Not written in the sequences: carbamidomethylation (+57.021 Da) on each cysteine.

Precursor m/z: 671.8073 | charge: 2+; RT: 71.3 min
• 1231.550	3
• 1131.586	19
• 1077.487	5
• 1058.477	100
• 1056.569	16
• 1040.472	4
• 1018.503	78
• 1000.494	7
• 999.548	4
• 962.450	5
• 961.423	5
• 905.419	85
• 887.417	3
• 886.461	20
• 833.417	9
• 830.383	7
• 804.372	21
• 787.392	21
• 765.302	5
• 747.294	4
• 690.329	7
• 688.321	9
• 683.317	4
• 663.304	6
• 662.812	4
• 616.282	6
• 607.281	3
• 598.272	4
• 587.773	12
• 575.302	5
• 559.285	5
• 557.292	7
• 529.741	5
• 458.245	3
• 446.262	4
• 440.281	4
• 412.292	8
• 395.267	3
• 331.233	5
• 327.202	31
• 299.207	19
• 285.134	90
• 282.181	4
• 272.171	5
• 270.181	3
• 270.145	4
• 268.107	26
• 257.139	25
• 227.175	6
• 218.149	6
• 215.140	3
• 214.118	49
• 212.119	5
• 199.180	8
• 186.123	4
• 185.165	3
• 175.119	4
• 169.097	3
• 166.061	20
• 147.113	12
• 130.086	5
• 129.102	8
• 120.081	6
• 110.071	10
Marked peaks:
immonium H 110.071
immonium F 120.081
y1-H2O 129.102
y1-NH3 130.086
y1 147.113
a2 257.139
b2 285.134
y9 2+ 529.741
y10 2+ 598.272
y6 683.317
y7 830.383
y8 961.423
y9-H2O 1040.472
y9 1058.477
Match: FHPMFCGTAFK [confident, 98%]
Mods: only the fixed ones
Elemental formula: C63H87N15O14S2
Precursor mass error: +0.2 ppm
Precursor neutral mass: 1341.600 Da
Order not fixed by the main ion series: C6-F10

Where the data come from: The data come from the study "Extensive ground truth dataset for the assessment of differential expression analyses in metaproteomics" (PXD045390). enzyme=trypsin. Instrument and fragmentation method: Orbitrap Exploris 480, HCD.